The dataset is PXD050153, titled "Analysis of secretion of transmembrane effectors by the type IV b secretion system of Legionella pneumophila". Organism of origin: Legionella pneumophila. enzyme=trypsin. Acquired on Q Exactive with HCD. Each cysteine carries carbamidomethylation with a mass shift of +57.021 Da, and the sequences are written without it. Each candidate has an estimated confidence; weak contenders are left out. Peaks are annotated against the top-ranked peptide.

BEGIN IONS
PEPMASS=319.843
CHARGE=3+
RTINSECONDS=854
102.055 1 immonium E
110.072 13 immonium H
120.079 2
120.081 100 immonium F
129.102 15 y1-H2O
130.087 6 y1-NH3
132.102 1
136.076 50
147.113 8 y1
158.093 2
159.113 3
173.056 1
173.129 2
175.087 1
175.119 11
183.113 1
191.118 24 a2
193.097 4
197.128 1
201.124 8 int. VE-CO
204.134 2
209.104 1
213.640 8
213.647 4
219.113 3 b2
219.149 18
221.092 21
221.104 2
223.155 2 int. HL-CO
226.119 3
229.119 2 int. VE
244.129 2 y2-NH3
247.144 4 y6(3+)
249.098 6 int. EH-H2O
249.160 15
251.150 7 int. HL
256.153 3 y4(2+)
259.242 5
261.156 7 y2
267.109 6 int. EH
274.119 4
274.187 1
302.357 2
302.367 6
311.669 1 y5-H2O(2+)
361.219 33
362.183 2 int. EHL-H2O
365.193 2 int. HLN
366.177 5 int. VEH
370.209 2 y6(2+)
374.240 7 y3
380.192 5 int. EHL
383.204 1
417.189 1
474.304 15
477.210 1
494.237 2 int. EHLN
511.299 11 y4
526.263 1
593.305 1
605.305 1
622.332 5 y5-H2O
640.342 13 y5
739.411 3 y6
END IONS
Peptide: AFVEHLNK
Probability: 99%
Mods: none; Matched intensity: 55%; Bond coverage: 6 of 7; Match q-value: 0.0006; Source protein: DNA gyrase subunit B (gyrB, A0A378K0N5); Residues: 225-232; Residues whose order the peaks leave open: A1-F2